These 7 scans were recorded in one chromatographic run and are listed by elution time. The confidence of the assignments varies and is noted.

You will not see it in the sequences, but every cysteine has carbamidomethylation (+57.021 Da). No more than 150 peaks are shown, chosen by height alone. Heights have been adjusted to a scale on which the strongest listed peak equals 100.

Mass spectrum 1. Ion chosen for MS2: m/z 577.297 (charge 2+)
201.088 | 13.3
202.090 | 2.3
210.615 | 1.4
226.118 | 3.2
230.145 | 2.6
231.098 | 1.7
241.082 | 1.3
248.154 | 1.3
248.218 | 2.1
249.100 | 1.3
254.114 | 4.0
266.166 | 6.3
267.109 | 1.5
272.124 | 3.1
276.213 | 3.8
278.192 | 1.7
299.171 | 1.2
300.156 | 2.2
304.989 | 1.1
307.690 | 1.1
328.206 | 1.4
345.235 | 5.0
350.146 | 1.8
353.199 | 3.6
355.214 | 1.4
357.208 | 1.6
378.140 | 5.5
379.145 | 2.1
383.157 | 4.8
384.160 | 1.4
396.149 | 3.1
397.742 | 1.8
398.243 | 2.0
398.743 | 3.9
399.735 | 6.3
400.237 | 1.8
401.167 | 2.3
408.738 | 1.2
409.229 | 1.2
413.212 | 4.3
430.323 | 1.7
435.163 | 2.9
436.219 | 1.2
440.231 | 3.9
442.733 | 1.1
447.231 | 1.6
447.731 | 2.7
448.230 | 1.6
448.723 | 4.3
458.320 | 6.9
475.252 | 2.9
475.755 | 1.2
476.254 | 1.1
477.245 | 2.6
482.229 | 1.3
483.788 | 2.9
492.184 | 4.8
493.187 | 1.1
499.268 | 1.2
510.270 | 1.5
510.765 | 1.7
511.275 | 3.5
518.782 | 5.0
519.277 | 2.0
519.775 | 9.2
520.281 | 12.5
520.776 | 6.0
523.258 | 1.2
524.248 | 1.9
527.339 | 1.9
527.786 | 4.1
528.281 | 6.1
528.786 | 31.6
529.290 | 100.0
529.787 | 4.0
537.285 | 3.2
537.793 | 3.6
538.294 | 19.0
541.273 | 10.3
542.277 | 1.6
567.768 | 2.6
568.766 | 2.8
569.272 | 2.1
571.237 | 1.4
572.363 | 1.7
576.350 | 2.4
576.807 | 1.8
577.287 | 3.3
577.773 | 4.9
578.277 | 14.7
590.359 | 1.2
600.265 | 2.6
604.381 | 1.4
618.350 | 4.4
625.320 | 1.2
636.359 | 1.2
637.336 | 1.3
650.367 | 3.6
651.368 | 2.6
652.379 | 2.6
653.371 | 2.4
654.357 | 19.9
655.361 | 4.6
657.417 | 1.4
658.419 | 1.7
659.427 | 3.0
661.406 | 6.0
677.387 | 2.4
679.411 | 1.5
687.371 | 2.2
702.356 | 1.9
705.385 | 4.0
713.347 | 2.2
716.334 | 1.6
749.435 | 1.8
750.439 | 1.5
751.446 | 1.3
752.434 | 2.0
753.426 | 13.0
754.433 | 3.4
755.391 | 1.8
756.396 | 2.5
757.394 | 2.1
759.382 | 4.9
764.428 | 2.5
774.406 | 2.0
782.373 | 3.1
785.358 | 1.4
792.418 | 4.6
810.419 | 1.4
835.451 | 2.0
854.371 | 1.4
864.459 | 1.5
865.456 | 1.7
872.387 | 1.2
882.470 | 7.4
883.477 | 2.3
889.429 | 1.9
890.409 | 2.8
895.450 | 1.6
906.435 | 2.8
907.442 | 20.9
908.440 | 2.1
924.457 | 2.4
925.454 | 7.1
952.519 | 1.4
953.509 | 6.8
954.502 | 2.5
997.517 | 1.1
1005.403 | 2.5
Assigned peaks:
  201.09 b2
  202.09 b2 M+1
  254.11 b3-H2O
  272.12 b3
  383.16 b4-H2O
  384.16 b4-H2O M+1
  401.17 b4
  652.38 y5
  753.43 y6
  754.43 y6 M+1
  864.46 y7-H2O
  865.46 y7-NH3
  882.47 y7
  883.48 y7 M+1
  906.44 b8
  953.51 y8
Top candidate: AEAETLYQTK (confidence 0.50)

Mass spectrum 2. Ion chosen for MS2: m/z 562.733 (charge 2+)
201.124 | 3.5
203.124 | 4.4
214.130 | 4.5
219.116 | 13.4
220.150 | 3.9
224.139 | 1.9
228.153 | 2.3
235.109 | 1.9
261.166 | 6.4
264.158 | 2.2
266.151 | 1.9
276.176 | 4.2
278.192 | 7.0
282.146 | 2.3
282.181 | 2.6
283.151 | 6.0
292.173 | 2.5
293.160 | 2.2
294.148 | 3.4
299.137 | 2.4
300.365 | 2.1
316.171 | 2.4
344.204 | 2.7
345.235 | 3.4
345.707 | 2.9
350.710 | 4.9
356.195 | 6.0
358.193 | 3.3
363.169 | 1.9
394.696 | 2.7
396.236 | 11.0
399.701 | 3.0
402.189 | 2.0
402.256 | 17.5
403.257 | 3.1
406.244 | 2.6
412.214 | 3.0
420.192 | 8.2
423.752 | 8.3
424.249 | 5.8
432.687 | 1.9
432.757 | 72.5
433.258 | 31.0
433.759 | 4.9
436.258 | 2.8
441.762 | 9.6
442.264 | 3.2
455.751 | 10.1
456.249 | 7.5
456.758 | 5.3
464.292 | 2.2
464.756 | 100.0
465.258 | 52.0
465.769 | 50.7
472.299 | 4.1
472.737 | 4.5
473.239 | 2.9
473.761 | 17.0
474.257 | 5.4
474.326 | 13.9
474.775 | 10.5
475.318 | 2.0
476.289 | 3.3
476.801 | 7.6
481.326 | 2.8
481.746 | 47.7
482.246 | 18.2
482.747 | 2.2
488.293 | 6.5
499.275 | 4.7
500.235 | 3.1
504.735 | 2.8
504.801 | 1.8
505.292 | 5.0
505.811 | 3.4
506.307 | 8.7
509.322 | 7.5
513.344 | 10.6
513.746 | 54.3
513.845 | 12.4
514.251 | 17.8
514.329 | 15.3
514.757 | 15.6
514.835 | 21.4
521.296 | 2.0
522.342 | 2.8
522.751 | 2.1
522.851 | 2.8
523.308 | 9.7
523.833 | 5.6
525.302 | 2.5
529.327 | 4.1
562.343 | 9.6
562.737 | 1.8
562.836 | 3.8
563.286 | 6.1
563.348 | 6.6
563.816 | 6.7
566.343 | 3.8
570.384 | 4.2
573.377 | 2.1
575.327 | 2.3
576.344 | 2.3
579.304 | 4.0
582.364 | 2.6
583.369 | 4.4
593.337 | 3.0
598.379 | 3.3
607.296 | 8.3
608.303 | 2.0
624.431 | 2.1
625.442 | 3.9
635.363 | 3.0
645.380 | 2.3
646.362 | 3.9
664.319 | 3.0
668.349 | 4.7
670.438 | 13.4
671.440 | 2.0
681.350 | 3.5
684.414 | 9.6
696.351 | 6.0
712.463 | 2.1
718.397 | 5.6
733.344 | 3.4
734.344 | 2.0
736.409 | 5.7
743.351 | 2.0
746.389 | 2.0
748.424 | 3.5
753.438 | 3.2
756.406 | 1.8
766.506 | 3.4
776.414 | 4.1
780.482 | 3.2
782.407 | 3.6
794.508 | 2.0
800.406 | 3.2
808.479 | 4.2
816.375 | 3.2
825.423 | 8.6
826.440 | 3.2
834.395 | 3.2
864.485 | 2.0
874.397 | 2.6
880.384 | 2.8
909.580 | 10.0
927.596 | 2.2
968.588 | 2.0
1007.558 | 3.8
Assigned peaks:
  214.13 b2
  283.15 b3-H3PO4
  294.15 y2
  363.17 y3-H3PO4
  396.24 b4-H3PO4
  420.19 y4-H3PO4
  509.32 b5-H3PO4
  513.75 parent-H3PO4++
  514.25 parent-H3PO4++ M+1
  514.76 parent-H3PO4++ M+2
  566.34 b6-H3PO4
  579.30 a5
  607.30 b5
  608.30 b5 M+1
  646.36 y6-H3PO4
  664.32 b6
  733.34 b7-H3PO4
  734.34 b7-H3PO4 M+1
  880.38 b8-H3PO4
Top candidate: RGS[Phospho]LLGS[Phospho]M[Oxidation]K (confidence 0.90)
Mods: phosphorylation on S3, phosphorylation on S7 and oxidation on M8; Calculated monoisotopic mass: 1123.4498 Da; From protein: Junctophilin-1 (JPH1, Q9HDC5)

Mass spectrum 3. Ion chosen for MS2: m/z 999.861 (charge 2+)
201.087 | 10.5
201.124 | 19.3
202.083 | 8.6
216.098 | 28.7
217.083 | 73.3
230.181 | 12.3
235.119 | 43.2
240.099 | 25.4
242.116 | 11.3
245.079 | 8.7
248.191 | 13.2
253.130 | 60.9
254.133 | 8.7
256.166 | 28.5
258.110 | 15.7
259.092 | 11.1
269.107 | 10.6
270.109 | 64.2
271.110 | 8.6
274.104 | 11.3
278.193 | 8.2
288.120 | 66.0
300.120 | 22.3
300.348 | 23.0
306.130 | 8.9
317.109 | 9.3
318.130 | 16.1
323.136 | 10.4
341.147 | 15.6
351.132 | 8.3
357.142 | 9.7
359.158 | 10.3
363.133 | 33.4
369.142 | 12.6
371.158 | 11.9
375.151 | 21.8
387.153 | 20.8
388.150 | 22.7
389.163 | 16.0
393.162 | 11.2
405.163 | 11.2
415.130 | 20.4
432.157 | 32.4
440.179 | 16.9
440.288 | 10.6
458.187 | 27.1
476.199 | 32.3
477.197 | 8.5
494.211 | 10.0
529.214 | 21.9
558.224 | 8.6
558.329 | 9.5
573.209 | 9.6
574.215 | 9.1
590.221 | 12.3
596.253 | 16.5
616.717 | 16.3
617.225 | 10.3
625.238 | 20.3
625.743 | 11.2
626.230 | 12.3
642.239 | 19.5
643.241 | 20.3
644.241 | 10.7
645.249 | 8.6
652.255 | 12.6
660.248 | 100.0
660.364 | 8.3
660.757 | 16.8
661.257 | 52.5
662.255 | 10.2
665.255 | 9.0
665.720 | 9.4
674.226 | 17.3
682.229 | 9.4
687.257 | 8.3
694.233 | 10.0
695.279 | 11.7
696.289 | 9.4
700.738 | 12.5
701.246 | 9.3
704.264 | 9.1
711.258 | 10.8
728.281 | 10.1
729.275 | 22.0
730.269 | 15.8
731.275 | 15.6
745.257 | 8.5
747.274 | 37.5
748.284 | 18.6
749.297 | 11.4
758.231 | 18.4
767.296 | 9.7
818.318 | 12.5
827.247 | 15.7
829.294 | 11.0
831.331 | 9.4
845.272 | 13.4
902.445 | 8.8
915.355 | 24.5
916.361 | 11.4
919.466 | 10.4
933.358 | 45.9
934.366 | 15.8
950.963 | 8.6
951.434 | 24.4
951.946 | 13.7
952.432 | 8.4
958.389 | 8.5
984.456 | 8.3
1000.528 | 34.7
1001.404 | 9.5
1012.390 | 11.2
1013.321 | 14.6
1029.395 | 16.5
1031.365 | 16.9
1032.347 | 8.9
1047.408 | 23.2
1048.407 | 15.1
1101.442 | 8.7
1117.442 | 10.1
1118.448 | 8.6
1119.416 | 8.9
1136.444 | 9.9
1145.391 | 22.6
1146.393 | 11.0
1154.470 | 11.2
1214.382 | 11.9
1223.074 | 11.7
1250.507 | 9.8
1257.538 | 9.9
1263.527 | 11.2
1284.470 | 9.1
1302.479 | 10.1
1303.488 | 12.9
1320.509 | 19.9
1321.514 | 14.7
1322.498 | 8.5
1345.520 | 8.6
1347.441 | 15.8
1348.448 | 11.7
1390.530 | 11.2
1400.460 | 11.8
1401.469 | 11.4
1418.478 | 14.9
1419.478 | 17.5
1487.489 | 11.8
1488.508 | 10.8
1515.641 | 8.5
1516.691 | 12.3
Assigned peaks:
  216.10 b3
  274.10 internal-SDA
  288.12 y3-H2O
  300.12 internal-TSE-H2O
  306.13 y3
  317.11 internal-NSD
  318.13 internal-TSE
  363.13 b4
  375.15 y4-H2O
  387.15 internal-MSW-H2O
  388.15 internal-NSDA
  393.16 y4
  405.16 internal-MSW
  432.16 b5-H3PO4
  476.20 y5-H2O
  477.20 y5-H2O M+1
  494.21 y5
  529.21 b6-H3PO4
  660.25 b7-H3PO4
  661.26 b7-H3PO4 M+1
  662.26 b7-H3PO4 M+2
  694.23 b7-CH4SO
  747.27 b8-H3PO4
  748.28 b8-H3PO4 M+1
  749.30 y8-H2O
  758.23 b7
  827.25 b8-H2O
  933.36 b9-H3PO4
  934.37 b9-H3PO4 M+1
  1013.32 b9-H2O
  1047.41 b10-H3PO4
  1048.41 b10-H3PO4 M+1
  1136.44 y11-H2O
  1145.39 b10
  1146.39 b10 M+1
  1154.47 y11
  1320.51 b13-H3PO4
  1321.51 b13-H3PO4 M+1
  1347.44 b12
  1348.45 b12 M+1
  1400.46 b13-H2O
  1401.47 b13-H2O M+1
  1418.48 b13
  1419.48 b13 M+1
  1487.49 b14-H2O
Top candidate: SGAM[Oxidation]S[Phospho]PMSWNSDASTSEAS (confidence 0.95)
Mods: oxidation on M4 and phosphorylation on S5; Calculated monoisotopic mass: 1997.7020 Da; From protein: FAS-associated death domain protein (FADD, Q13158)

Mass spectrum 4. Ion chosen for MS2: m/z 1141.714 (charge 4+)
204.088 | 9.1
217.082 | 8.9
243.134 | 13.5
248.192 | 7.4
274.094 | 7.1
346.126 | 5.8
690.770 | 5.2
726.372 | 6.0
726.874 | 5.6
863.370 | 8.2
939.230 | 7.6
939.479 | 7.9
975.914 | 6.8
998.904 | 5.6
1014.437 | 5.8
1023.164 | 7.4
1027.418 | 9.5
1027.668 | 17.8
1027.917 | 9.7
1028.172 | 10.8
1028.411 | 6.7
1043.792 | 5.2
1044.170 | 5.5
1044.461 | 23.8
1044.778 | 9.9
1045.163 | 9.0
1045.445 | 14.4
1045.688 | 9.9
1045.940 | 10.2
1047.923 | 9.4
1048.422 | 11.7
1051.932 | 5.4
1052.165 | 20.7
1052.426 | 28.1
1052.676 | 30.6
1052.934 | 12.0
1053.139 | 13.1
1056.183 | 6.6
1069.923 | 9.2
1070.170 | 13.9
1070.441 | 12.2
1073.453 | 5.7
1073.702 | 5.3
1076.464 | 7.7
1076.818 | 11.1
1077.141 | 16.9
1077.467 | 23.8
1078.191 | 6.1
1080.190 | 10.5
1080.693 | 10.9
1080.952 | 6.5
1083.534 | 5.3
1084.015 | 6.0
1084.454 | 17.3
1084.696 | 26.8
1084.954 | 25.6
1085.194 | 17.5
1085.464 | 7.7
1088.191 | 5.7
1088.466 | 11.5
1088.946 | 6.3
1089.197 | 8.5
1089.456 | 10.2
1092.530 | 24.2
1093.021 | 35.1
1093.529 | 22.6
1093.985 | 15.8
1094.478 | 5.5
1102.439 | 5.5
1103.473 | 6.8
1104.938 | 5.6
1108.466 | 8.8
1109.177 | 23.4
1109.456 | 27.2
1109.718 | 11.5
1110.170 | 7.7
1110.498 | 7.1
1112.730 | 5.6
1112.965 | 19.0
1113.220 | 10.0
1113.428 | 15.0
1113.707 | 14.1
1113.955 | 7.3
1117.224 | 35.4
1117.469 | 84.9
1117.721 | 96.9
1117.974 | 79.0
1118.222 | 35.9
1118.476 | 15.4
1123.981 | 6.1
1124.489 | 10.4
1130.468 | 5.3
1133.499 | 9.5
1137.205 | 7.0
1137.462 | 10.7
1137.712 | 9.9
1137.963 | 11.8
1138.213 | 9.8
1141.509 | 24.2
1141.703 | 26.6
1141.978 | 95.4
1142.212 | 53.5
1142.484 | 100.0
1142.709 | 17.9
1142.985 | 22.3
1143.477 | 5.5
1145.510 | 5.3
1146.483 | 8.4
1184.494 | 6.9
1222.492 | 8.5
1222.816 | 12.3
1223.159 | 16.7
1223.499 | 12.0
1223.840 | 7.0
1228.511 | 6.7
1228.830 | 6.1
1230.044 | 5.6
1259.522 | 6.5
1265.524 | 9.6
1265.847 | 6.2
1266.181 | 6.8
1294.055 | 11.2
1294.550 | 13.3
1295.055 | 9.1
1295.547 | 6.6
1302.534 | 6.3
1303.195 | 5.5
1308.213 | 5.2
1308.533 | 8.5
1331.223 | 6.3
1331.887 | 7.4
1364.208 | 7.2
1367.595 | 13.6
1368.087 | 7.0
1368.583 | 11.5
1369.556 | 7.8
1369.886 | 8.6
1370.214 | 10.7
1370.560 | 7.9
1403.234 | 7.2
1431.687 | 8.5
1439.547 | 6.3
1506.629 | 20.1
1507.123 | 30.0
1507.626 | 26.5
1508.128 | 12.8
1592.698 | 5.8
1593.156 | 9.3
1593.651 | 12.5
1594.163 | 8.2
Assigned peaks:
  217.08 b2
  243.13 y2-H2O
  346.13 b3
  690.77 y11++
  1088.47 b19++
  1117.22 parent-H3PO4++++
  1117.47 parent-H3PO4++++ M+1
  1117.72 parent-H3PO4++++ M+2
  1117.97 parent-H3PO4++++ M+3
  1123.98 b20++
  1124.49 b20++ M+1
  1137.21 parent-H2O++++
  1137.46 parent-NH3++++
  1137.71 parent-NH3++++ M+1
  1137.96 parent-NH3++++ M+2
  1138.21 parent-NH3++++ M+3
  1145.51 y10-H3PO4
  1222.49 b32+++
  1222.82 b32+++ M+1
  1223.16 b32+++ M+2
  1223.50 b32+++ M+3
  1294.06 b23++
  1294.55 b23++ M+1
  1295.06 b23++ M+2
  1295.55 b23++ M+3
  1308.21 b34+++
  1367.60 b24++
  1368.09 b24++ M+1
  1368.58 b24++ M+2
  1506.63 b26++
  1507.12 b26++ M+1
  1507.63 b26++ M+2
  1508.13 b26++ M+3
Top candidate: TDEADAEERGPEENYSRPEAPNEFYDGDHDNDKES[Phospho]DVEI (confidence 0.80) or TDEADAEERGPEENYSRPEAPNEFY[Phospho]DGDHDNDKESDVEI (confidence 0.10)
These differ only in where the modification sits.
From protein: Histone deacetylase 3 (HDAC3, O15379)

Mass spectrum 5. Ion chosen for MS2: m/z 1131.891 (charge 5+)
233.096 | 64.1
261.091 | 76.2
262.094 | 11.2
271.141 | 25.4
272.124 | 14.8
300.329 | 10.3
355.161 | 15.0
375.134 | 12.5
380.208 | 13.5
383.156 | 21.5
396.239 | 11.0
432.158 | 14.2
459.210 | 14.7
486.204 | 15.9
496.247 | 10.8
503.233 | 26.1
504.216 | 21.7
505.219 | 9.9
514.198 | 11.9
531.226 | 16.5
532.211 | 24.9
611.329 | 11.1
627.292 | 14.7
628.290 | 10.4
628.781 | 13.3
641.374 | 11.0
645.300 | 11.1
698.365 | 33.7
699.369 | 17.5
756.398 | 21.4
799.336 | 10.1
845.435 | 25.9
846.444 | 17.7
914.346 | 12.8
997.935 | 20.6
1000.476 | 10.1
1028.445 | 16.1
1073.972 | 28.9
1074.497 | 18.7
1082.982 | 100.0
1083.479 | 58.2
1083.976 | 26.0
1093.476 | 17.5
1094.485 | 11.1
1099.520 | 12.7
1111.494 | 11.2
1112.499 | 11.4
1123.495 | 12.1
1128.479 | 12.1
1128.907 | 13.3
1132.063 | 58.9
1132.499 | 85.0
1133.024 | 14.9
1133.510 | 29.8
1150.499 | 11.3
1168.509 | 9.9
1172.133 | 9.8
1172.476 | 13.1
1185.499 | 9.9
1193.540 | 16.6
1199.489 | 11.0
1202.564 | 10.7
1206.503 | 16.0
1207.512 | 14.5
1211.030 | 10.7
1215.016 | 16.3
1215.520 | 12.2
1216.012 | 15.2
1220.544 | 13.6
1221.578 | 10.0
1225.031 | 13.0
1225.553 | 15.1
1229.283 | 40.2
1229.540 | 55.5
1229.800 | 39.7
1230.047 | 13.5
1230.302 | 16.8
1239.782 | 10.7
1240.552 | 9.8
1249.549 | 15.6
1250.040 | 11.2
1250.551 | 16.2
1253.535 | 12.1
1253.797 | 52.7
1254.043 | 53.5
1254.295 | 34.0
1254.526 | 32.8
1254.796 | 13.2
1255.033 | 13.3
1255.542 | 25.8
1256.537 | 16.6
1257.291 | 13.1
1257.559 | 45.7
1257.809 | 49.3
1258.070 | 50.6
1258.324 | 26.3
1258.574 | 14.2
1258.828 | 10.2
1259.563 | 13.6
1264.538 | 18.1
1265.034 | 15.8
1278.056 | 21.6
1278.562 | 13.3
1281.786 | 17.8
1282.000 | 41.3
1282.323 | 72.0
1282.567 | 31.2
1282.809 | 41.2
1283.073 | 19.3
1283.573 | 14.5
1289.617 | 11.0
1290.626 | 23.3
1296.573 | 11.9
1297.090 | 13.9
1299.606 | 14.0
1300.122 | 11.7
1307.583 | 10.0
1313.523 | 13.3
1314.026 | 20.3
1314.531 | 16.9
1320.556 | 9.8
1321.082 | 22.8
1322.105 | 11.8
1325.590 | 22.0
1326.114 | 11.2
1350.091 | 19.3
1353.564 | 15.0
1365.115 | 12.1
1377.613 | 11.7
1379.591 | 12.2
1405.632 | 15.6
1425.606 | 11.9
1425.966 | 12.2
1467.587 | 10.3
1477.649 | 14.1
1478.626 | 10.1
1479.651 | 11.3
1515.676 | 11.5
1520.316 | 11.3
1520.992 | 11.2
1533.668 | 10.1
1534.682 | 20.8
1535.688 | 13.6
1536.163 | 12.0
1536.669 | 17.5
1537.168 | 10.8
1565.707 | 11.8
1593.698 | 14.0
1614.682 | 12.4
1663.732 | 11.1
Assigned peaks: nothing assigned
Top candidate: no peptide assigned

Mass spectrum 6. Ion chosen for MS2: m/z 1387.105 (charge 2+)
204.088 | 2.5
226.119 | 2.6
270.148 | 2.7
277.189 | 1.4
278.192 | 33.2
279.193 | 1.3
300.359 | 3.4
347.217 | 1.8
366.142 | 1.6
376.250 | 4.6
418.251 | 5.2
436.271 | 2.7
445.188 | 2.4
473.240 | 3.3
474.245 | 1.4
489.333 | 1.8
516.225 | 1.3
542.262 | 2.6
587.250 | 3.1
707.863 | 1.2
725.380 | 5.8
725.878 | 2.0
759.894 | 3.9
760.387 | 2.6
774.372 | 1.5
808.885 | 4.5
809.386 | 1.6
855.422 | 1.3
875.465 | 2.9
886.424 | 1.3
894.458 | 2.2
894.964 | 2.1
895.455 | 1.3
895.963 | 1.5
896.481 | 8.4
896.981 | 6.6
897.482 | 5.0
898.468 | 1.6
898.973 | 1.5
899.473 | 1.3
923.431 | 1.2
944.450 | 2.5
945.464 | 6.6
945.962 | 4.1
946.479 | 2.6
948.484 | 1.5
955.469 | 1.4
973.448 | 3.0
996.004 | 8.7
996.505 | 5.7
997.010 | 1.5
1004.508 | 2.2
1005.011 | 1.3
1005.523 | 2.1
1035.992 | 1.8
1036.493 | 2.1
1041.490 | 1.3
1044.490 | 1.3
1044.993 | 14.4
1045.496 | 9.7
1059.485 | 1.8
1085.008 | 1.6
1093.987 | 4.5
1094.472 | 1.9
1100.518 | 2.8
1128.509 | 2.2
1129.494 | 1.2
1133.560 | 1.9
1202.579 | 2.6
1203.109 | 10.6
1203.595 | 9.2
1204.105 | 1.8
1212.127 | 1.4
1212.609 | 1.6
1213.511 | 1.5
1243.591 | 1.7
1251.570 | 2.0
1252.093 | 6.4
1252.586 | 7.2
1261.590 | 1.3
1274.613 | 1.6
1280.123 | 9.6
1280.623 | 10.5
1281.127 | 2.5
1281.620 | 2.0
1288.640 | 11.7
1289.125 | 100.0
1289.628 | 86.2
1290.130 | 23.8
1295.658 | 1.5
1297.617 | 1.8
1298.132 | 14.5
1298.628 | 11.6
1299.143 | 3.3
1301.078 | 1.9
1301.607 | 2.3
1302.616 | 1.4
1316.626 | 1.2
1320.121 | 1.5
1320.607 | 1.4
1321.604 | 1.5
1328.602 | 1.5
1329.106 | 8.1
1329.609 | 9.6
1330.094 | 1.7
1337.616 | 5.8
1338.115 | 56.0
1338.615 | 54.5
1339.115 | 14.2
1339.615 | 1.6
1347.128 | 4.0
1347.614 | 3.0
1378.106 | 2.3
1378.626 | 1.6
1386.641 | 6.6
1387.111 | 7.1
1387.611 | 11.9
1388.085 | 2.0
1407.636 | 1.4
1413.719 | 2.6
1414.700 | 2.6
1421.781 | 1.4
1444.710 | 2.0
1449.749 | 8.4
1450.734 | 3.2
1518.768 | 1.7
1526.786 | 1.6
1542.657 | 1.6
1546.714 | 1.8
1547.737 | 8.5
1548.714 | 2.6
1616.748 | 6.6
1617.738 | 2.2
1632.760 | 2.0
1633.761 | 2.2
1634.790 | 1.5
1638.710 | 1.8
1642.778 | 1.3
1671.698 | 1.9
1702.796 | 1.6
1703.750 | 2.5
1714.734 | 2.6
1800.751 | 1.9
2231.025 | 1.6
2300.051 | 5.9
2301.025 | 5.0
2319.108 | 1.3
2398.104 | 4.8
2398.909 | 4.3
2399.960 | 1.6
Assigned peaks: nothing assigned
Top candidate: unidentified

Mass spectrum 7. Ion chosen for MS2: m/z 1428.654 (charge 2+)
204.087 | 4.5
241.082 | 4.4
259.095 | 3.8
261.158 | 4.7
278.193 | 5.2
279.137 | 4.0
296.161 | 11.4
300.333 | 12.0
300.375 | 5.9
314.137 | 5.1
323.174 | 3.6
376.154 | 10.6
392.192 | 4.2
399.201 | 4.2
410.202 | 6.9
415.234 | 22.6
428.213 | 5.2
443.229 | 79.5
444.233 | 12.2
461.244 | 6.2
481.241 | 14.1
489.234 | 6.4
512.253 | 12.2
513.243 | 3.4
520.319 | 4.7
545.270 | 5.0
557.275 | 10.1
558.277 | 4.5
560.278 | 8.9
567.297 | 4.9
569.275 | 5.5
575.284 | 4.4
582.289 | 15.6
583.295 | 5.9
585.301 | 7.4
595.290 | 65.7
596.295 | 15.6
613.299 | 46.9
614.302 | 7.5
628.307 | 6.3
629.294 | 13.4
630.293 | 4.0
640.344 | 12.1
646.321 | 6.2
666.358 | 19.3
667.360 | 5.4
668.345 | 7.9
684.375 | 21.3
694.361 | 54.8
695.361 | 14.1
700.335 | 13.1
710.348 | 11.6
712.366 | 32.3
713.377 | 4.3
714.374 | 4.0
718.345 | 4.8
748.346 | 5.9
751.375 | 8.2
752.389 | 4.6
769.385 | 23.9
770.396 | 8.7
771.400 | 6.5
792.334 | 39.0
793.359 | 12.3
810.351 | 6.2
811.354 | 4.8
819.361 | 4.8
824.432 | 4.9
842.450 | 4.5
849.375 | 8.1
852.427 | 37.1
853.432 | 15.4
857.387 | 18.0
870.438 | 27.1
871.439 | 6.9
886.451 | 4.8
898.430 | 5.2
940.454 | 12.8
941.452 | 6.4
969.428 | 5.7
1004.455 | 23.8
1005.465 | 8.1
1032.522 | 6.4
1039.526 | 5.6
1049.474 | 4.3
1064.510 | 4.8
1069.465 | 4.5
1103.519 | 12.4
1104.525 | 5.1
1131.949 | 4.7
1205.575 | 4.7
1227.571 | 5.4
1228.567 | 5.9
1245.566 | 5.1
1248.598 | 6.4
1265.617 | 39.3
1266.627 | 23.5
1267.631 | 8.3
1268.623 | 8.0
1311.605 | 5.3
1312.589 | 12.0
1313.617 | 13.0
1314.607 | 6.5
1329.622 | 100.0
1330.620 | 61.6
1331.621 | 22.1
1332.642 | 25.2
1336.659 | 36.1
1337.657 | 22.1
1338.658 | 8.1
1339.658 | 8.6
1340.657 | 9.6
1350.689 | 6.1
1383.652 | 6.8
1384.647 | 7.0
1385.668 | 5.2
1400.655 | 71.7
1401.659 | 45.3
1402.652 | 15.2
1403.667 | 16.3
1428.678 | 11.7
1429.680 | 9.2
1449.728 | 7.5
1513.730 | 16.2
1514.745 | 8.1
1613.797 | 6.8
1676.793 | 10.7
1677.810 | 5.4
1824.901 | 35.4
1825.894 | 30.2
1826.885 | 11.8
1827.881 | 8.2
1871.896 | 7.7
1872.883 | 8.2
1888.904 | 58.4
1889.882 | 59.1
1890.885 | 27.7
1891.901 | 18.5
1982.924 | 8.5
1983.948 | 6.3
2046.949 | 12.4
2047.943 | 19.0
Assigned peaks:
  261.16 y2
  279.14 b3-NH3
  296.16 b3
  314.14 internal-TPD
  376.15 internal-PDY
  415.23 a4
  443.23 b4
  444.23 b4 M+1
  481.24 y4
  489.23 internal-PDYI
  512.25 b5-H3PO4
  582.29 y5
  583.30 y5 M+1
  613.30 b6-H3PO4
  614.30 b6-H3PO4 M+1
  710.35 y6
  712.37 b7-H3PO4
  769.39 b8-H3PO4
  792.33 b7-H2O
  810.35 b7
  811.35 b7 M+1
  857.39 y7
  870.44 b9-H3PO4
  871.44 b9-H3PO4 M+1
  940.45 y8-CH4SO
  941.45 y8-CH4SO M+1
  1004.46 y8
  1005.47 y8 M+1
  1039.53 y9-CH4SO
  1064.51 y19-H2O++
  1103.52 y9
  1104.53 y9 M+1
  1245.57 b12-H3PO4
  1265.62 y11-CH4SO
  1266.63 y11-CH4SO M+1
  1267.63 y11-CH4SO M+2
  1311.61 y11-H2O
  1312.59 y11-NH3
  1329.62 y11
  1330.62 y11 M+1
  1331.62 y11 M+2
  1336.66 y12-CH4SO
  1337.66 y12-CH4SO M+1
  1338.66 y12-CH4SO M+2
  1339.66 y12-CH4SO M+3
  1400.66 y12
  1401.66 y12 M+1
  1402.65 y12 M+2
  1403.67 y12 M+3
  1513.73 y13
  1514.75 y13 M+1
  1676.79 y14
  1677.81 y14 M+1
  1888.90 y16
  2046.95 y18
  2047.94 y18 M+1
Top candidate: [Gln->pyro-Glu]-QLAFS[Phospho]TVGTPDYIAPEVFM[Oxidation]QTGYNK (confidence 0.90) or [Gln->pyro-Glu]-QLAFST[Phospho]VGTPDYIAPEVFM[Oxidation]QTGYNK (confidence 0.05)
These differ only in where the modification sits.
Mods: cyclisation to pyroglutamate on the N-terminus, phosphorylation on S5 and oxidation on M19; Calculated monoisotopic mass: 2855.2765 Da; From protein: Serine/threonine-protein kinase 38 (STK38, Q15208)

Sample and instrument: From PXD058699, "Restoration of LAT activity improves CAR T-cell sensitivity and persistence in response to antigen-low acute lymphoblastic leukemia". Organism(s): Homo sapiens. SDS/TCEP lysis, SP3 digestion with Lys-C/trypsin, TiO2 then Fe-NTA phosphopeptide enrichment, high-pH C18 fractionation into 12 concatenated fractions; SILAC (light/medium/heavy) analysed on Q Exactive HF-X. Digestion of the proteins employed trypsin. Mass spectrometer Q Exactive HF-X, fragmentation HCD.